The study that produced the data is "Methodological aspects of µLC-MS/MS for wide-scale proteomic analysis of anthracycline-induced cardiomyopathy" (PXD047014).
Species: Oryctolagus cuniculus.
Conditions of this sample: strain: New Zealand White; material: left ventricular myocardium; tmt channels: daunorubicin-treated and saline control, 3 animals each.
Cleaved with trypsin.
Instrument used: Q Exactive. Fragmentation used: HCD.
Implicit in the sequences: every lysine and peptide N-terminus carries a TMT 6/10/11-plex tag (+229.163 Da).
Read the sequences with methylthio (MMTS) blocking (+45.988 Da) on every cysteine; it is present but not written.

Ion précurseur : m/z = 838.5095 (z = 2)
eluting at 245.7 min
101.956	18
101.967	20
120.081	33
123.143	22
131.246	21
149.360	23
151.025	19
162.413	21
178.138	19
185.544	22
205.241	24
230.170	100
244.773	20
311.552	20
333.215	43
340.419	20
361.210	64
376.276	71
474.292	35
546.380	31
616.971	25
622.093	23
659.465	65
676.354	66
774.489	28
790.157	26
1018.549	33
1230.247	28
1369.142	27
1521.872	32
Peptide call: MISDIIDLGLK, 99%
Mass error: +2.9 ppm; Explained intensity: 50%; Cleavages seen: 7 of 10; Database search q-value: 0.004; Measured neutral mass: 1675.004 Da; Order taken from the database: S3-D4, G9-L10
Peak identities: 230.17 (cleaved tag), 333.22 (a1+), 361.21 (b1+), 376.28 (y1+), 474.29 (b2+), 546.38 (y3+), 659.47 (y4+), 676.35 (b4+), 774.49 (y5+)